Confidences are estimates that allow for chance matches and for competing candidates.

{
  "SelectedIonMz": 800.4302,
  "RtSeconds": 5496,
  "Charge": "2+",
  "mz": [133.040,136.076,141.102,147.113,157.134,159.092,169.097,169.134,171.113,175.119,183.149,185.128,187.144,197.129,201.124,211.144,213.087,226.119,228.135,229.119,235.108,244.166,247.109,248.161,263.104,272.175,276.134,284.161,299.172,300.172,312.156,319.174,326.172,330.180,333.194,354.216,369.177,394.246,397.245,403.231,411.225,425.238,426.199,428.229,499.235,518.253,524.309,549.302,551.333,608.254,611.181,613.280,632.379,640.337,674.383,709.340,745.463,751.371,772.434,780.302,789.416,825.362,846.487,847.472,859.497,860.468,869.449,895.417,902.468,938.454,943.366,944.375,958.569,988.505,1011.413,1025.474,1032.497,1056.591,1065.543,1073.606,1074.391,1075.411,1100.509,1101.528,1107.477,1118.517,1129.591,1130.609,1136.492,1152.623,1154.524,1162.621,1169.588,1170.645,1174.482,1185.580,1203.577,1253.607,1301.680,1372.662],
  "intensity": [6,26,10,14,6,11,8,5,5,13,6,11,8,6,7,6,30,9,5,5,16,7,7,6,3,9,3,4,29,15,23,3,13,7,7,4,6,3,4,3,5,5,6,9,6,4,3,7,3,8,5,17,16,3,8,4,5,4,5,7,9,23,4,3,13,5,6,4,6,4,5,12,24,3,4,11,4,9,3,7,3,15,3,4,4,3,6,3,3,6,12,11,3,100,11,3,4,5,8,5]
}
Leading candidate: LANMPDVNISIISGR
Posterior probability: 99%
Alternatives: none
Modifications: none | Formula: C68H118N20O22S | Mass error: +0.5 ppm | Bonds covered: 10 of 14 | Protein match: Uncharacterized protein (g.26504, A0A1B6G775) | Location: 573-587
Peak annotations:
ion	m/z
y1	175.119
y3	319.174
y6	632.379
y7	745.463
y8	859.497
y9	958.569
y10	1073.606
y11	1170.645
y12	1301.680
b2	185.128
b3	299.172
y11-H2O	1152.623
a2	157.134
int(PDV)	312.156
int(PDVN)	426.199

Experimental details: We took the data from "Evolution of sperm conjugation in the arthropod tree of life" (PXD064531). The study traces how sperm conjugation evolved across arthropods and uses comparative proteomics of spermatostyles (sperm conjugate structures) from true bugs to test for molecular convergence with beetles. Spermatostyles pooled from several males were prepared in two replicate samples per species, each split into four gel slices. Spermatostyles microdissected from seminal vesicles, sperm removed, solubilised in Laemmli buffer, separated by SDS-PAGE into 4 slices, in-gel trypsin digestion; nanoLC C18 90 min gradient on Orbitrap Fusion Lumos, data-dependent top-20 CID MS/MS. Sample conditions: organism: Cuerna striata; material: spermatostyles (pooled from several males); extract: SDS-PAGE gel slice, in-gel tryptic digest; fraction: gel slice 3. Proteins were proteolysed with trypsin. The data come from Orbitrap Fusion Lumos.